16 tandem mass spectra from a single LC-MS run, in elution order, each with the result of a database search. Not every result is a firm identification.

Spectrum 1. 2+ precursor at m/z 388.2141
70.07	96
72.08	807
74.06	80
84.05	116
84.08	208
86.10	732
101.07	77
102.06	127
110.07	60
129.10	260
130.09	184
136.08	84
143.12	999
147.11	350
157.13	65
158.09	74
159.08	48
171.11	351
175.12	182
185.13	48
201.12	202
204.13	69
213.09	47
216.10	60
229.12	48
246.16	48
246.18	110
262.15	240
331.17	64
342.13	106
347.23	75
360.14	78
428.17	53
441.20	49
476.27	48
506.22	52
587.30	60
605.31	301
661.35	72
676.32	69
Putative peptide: AVEETVK
Conf.: 90%
Formula: C33H58N8O13
Monoisotopic mass: 774.4123 Da
Matched intensity: 66%
Fragment ions: imm V at 72.08; imm T at 74.06; imm E-H2O at 84.05; imm K-NH3 at 84.08; imm E at 102.06; y1-H2O at 129.10; y1-NH3 at 130.09; a2 at 143.12; y1 at 147.11; b2 at 171.11; int(TV) at 201.12; int(VE) at 229.12; y2 at 246.18; int(EET-H2O) at 342.13; y3 at 347.23; int(EET) at 360.14; y4 at 476.27; y5-H2O at 587.30; y5 at 605.31

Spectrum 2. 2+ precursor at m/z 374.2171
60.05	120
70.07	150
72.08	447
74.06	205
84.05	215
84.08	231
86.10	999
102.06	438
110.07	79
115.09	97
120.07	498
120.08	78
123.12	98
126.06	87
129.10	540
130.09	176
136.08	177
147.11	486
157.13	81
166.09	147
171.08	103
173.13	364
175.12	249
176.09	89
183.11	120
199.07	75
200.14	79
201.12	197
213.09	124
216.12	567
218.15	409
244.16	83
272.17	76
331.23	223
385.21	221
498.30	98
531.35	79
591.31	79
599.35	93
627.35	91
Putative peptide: ESSLLAK
Conf.: 70%
Other possibilities: ESSILAK, 5%
Fragment ions for the leading candidate: imm S at 60.05; imm E-H2O at 84.05; imm K-NH3 at 84.08; imm L/I at 86.10; a1 at 102.06; y1-H2O at 129.10; y1-NH3 at 130.09; y1 at 147.11; b2-H2O at 199.07; y2-H2O at 200.14; y2-NH3 at 201.12; y2 at 218.15; y3 at 331.23; y5 at 531.35

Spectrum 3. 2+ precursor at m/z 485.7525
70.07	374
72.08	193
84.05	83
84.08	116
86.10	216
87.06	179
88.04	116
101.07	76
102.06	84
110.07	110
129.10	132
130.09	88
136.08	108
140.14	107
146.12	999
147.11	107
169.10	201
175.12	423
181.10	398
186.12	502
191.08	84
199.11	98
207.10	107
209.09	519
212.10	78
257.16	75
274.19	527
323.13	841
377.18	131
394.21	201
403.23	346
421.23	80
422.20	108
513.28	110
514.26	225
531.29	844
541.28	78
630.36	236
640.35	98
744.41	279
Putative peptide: EPNVQEVR
Conf.: 99%
Formula: C40H67N13O15
Monoisotopic mass: 969.4880 Da
Matched intensity: 60%
Fragment ions: imm P at 70.07; imm V at 72.08; imm E-H2O at 84.05; imm N at 87.06; imm Q at 101.07; a1 at 102.06; y1 at 175.12; a2 at 199.11; b2-H2O at 209.09; int(PN) at 212.10; y2-NH3 at 257.16; y2 at 274.19; b3-H2O at 323.13; y3 at 403.23; y7^2 at 421.23; b4-H2O at 422.20; y4-H2O at 513.28; y4-NH3 at 514.26; y4 at 531.29; y5 at 630.36; y6 at 744.41

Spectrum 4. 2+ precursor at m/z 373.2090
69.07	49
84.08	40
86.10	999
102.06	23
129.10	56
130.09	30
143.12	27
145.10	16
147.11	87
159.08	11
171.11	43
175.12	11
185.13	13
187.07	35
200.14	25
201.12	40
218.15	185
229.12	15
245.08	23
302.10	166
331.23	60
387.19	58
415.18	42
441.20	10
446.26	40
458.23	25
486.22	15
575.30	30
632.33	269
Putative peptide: IGEDIAK
Conf.: 95%
Formula: C32H56N8O12
Monoisotopic mass: 744.4018 Da
Matched intensity: 95%
Fragment ions: imm K-NH3 at 84.08; imm L/I at 86.10; imm E at 102.06; y1-H2O at 129.10; y1-NH3 at 130.09; a2 at 143.12; y1 at 147.11; int(GE-CO) at 159.08; b2 at 171.11; int(IA) at 185.13; int(GE) at 187.07; y2-H2O at 200.14; y2-NH3 at 201.12; y2 at 218.15; int(DI) at 229.12; int(ED) at 245.08; int(GED) at 302.10; y3 at 331.23; a4 at 387.19; b4 at 415.18; y4 at 446.26; y5 at 575.30; y6 at 632.33

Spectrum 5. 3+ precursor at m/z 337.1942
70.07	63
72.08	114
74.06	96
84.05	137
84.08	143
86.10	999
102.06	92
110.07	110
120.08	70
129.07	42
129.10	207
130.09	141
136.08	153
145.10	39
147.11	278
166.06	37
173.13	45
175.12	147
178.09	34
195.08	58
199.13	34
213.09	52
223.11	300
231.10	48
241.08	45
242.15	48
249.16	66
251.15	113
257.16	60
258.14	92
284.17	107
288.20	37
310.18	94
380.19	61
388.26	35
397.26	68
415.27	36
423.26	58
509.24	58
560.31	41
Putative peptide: IHEEIIQK
Conf.: 45%
Fragment ions: y1^2 at 74.06; imm E-H2O at 84.05; imm K-NH3 at 84.08; imm L/I at 86.10; imm E at 102.06; imm H at 110.07; y1-H2O at 129.10; y1-NH3 at 130.09; y1 at 147.11; int(IQ) at 242.15; b2 at 251.15; y2-H2O at 257.16; y2-NH3 at 258.14; b3 at 380.19; y3 at 388.26; b4 at 509.24

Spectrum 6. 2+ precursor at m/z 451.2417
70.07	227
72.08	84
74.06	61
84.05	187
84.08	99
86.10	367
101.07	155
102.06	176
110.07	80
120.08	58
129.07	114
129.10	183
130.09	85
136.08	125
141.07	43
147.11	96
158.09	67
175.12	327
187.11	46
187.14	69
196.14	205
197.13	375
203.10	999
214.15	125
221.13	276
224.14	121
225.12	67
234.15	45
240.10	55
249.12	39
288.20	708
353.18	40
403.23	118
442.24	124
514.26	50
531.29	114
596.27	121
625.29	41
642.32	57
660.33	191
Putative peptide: QLEQDIR
Conf.: 95%
Formula: C37H64N12O14
Monoisotopic mass: 900.4665 Da
Matched intensity: 48%
Fragment ions: imm E-H2O at 84.05; imm L/I at 86.10; a1 at 101.07; imm E at 102.06; y1-NH3 at 158.09; y1 at 175.12; a2 at 214.15; b2-H2O at 224.14; b2-NH3 at 225.12; y2 at 288.20; b3-H2O at 353.18; y3 at 403.23; precursor-H2O^2 at 442.24; y4-NH3 at 514.26; y4 at 531.29; b5-H2O at 596.27; y5-H2O at 642.32; y5 at 660.33

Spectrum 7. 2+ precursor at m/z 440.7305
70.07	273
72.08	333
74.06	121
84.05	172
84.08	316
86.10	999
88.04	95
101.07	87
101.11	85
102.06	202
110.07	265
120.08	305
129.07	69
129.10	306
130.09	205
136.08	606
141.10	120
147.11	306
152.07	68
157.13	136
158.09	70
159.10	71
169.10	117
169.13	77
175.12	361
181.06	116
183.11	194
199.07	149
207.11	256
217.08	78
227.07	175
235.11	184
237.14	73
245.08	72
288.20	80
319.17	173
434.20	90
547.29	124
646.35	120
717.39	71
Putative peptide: YAVLDSGR
Conf.: 95%
Formula: C38H61N11O13
Monoisotopic mass: 879.4450 Da
Matched intensity: 45%
Fragment ions: imm V at 72.08; imm L/I at 86.10; imm D at 88.04; imm Y at 136.08; y1-NH3 at 158.09; y1 at 175.12; a2 at 207.11; b2 at 235.11; y3 at 319.17; y4 at 434.20; y5 at 547.29; y6 at 646.35; y7 at 717.39

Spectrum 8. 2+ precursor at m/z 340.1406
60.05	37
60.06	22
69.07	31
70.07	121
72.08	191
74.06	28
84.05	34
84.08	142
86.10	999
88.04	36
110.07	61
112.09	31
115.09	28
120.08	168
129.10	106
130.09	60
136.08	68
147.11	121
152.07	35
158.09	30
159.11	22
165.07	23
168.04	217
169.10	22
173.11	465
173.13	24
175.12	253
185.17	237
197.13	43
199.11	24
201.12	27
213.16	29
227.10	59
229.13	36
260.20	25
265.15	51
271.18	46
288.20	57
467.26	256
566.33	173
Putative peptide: no confident match

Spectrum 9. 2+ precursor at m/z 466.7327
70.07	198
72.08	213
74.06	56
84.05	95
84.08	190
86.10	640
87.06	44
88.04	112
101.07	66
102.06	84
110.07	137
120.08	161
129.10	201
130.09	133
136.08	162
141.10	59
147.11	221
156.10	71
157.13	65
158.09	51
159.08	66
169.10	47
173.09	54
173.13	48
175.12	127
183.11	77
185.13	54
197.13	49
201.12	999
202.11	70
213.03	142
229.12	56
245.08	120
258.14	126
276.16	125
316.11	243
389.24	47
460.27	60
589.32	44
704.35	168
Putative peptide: DIDEAIEK
Conf.: 98%
Formula: C39H65N9O17
Monoisotopic mass: 931.4498 Da
Matched intensity: 67%
Fragment ions: imm E-H2O at 84.05; imm K-NH3 at 84.08; imm L/I at 86.10; a1 at 88.04; imm E at 102.06; y1-H2O at 129.10; y1-NH3 at 130.09; y1 at 147.11; int(AI-CO) at 157.13; int(AI) at 185.13; a2 at 201.12; b2 at 229.12; int(DE) at 245.08; y2-H2O at 258.14; y2 at 276.16; int(DEA) at 316.11; y3 at 389.24; y4 at 460.27; y5 at 589.32; y6 at 704.35

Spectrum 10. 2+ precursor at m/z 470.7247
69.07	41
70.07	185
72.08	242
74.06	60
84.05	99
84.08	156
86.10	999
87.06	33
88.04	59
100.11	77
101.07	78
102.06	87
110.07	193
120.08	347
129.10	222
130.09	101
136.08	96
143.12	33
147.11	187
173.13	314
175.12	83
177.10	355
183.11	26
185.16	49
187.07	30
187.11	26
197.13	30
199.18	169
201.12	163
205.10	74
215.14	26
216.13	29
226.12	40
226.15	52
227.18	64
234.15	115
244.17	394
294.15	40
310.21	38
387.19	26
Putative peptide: GFETFDPK
Conf.: 40%
Fragment ions: imm P at 70.07; imm T at 74.06; imm E-H2O at 84.05; imm K-NH3 at 84.08; imm D at 88.04; imm E at 102.06; imm F at 120.08; y1-H2O at 129.10; y1-NH3 at 130.09; y1 at 147.11; a2 at 177.10; b2 at 205.10; y2-H2O at 226.15; y2 at 244.17

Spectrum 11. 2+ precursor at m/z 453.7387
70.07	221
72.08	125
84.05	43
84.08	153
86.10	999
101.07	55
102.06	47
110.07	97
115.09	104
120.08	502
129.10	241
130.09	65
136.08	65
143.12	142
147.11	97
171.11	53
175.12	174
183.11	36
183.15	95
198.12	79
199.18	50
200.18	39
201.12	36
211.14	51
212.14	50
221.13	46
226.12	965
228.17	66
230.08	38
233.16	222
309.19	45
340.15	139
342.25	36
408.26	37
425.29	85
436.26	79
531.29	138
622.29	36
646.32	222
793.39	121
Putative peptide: LFDNLER
Conf.: 80%
Fragment ions: imm E-H2O at 84.05; imm L/I at 86.10; imm E at 102.06; imm F at 120.08; y1 at 175.12; int(DN) at 230.08; a2 at 233.16; y4 at 531.29; y5 at 646.32; y6 at 793.39

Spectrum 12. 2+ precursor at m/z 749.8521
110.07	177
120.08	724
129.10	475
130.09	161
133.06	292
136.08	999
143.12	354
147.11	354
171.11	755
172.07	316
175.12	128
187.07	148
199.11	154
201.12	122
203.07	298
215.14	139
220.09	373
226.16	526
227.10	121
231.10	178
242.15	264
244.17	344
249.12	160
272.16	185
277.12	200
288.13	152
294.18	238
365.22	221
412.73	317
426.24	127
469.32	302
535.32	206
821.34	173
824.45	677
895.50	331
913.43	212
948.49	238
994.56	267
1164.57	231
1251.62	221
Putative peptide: unidentified

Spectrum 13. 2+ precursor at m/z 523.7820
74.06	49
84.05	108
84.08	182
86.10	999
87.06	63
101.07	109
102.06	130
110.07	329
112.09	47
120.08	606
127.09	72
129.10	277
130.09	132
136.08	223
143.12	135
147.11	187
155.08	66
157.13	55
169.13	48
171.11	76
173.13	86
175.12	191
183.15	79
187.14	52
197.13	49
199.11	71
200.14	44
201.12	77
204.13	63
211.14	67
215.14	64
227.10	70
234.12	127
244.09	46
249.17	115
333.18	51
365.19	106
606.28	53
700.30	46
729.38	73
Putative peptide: GIFPEINEK
Conf.: 40%
Fragment ions: imm E-H2O at 84.05; imm K-NH3 at 84.08; imm L/I at 86.10; imm N at 87.06; imm E at 102.06; imm F at 120.08; y1-H2O at 129.10; y1-NH3 at 130.09; a2 at 143.12; y1 at 147.11; b2 at 171.11; int(PE-CO) at 199.11; int(PE) at 227.10; int(NE) at 244.09; y6^2 at 365.19; y6 at 729.38

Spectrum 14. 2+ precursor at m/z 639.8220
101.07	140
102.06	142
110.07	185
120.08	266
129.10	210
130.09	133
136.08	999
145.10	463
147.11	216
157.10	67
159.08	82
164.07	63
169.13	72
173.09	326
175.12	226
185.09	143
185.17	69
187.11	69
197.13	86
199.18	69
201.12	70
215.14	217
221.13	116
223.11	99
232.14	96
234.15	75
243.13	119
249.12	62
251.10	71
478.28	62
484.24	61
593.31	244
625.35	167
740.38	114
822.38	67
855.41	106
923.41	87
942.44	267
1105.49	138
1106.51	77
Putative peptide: none found

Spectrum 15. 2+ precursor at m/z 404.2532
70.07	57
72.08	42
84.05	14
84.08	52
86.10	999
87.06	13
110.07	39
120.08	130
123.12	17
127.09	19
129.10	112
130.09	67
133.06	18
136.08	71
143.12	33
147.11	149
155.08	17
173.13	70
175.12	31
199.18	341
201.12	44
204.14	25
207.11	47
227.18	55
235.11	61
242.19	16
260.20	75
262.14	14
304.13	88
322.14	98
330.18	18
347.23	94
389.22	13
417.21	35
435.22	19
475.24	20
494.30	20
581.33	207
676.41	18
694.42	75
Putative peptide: LLSFSLK
Conf.: 50%
Other possibilities: IISFSIK, 50%
Fragment ions for the leading candidate: imm K-NH3 at 84.08; imm L/I at 86.10; imm F at 120.08; y1-H2O at 129.10; y1-NH3 at 130.09; y1 at 147.11; int(LS-CO) at 173.13; a2 at 199.18; int(LS) at 201.12; int(SF-CO) at 207.11; b2 at 227.18; int(SF) at 235.11; y2-H2O at 242.19; y2 at 260.20; int(SFS-H2O) at 304.13; int(SFS) at 322.14; y3 at 347.23; int(LSFS) at 435.22; y4 at 494.30; y5 at 581.33; y6-H2O at 676.41; y6 at 694.42

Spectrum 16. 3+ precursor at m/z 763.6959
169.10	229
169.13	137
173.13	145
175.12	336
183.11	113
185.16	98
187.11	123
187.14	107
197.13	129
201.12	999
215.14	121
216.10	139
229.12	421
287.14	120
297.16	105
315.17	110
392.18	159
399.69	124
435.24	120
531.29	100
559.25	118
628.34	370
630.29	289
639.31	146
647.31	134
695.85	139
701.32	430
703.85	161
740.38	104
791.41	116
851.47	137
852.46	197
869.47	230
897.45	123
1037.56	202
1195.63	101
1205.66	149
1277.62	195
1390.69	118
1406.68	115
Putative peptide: unassigned

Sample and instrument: Species listed for the study: Caenorhabditis elegans and Homo sapiens. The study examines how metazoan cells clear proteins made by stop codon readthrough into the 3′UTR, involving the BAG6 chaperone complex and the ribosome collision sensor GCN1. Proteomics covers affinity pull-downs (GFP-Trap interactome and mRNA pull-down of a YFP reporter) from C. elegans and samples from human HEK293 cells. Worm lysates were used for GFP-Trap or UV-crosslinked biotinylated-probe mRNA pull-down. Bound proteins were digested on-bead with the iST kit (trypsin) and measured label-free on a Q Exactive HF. Digestion: trypsin. The instrument in this experiment was Q Exactive HF; ions were fragmented by HCD.